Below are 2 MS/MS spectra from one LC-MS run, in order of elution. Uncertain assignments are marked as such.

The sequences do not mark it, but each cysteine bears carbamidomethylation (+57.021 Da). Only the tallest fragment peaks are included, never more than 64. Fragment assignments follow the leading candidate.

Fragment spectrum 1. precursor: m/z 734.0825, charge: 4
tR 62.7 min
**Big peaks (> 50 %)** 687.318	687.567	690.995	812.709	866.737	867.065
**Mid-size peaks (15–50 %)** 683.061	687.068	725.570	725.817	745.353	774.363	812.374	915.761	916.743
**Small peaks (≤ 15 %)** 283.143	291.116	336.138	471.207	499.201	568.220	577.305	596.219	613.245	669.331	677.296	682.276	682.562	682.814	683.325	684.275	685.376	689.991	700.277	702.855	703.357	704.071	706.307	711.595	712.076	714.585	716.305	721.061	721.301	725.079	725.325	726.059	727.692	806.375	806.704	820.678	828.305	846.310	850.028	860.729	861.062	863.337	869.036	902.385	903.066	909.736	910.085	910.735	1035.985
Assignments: 867.065 [y23+++ iso1], 687.567 [y24++++ iso2], 812.709 [y22+++ iso1], 687.318 [y24++++ iso1], 866.737 [y23+++], 690.995 [y19+++], 812.374 [y22+++], 687.068 [y24++++], 915.761 [y24+++], 774.363 [y21+++], 745.353 [y20+++], 336.138 [b3], 846.310 [b7-NH3], 499.201 [b4], 471.207 [a4], 613.245 [b5], 1035.985 [y19++], 700.277 [b6], 863.337 [b7], 596.219 [b5-NH3]
Possible identities: {"GMFYNSYPQQDGKSDGTETSTNLHQK": "60%"}

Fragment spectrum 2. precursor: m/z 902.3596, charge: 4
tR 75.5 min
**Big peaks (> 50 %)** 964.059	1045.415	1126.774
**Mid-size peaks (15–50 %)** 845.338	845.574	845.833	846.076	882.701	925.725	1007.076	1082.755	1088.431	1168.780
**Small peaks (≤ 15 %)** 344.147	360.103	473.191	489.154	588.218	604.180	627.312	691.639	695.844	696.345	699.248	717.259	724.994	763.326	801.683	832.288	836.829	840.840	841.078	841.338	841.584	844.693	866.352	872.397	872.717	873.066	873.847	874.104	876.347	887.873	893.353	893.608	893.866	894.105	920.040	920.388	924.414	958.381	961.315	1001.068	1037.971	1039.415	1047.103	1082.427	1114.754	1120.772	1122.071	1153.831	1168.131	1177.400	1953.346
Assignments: 1126.774 [y29+++], 1045.415 [y27+++], 964.059 [y25+++], 1007.076 [y26+++], 1088.431 [y28+++], 845.338 [y29++++], 925.725 [y24+++], 882.701 [y23+++], 588.218 [b5], 717.259 [b6], 473.191 [b4], 344.147 [b3], 360.103 [int. DED], 699.248 [b6-H2O], 832.288 [b7], 691.639 [y18+++], 696.345 [y12++ iso1], 627.312 [y11++], 695.844 [y12++], 1177.400 [b20++]
Possible identities: {"DLDEDEDEDEDDVGEHEDDHPGMEVVLHEDK": "90%"}
Explained intensity: 52%

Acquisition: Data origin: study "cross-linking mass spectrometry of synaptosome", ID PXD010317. This sample is of Mus musculus origin. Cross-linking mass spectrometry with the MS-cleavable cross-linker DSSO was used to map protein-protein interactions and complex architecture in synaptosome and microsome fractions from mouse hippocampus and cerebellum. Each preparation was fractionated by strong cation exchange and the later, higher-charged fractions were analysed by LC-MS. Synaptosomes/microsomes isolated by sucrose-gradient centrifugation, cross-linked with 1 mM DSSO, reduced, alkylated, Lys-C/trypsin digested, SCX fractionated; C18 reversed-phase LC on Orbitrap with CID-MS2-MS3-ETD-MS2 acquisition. Sample details: run type: fraction series; strain: C57BL/6; material: cerebellum; extract: synaptosome fraction; treatment: DSSO cross-linking; fraction: SCX fraction 17. The proteins underwent trypsin digestion. Acquisition details: instrument LTQ Orbitrap Elite, fragmentation CID.